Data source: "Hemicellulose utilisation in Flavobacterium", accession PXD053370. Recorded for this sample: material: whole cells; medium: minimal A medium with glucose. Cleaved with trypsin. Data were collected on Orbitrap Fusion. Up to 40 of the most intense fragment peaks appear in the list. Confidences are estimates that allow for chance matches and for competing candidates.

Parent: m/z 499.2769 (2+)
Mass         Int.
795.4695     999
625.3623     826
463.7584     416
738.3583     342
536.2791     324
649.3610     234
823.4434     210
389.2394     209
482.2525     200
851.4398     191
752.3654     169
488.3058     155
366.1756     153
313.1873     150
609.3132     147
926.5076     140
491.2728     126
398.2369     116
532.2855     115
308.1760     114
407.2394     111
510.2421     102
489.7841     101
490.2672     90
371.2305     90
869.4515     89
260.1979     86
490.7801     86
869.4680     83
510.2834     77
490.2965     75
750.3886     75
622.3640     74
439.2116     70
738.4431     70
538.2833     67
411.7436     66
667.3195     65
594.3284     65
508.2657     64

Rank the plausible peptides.
AMGIHVELK (0.99)

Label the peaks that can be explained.
795.4695 [y7], 625.3623 [y5], 463.7584 [y8²⁺], 738.3583 [b7], 823.4434 [a8], 389.2394 [y3], 482.2525 [a5], 851.4398 [b8], 488.3058 [y4], 366.1756 [HVE internal], 313.1873 [y5²⁺], 609.3132 [b6], 926.5076 [y8], 398.2369 [y7²⁺], 407.2394 [GIHV internal], 510.2421 [b5], 490.2672 [precursor-H2O²⁺], 371.2305 [y3-H2O], 260.1979 [y2], 439.2116 [MGIH internal], 738.4431 [y6]

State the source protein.
Uroporphyrinogen decarboxylase (hemE, A0AAC9D139, Flavobacterium anhuiense), residues 93 to 101 (not unique: other genes encoding it, 1).

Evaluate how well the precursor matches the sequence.
theoretical_mz=499.2786; error=-3.4 ppm.

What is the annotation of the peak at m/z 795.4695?
The m/z 795.4695 peak is y7, meaning the last 7 residues (GIHVELK), charge 1+.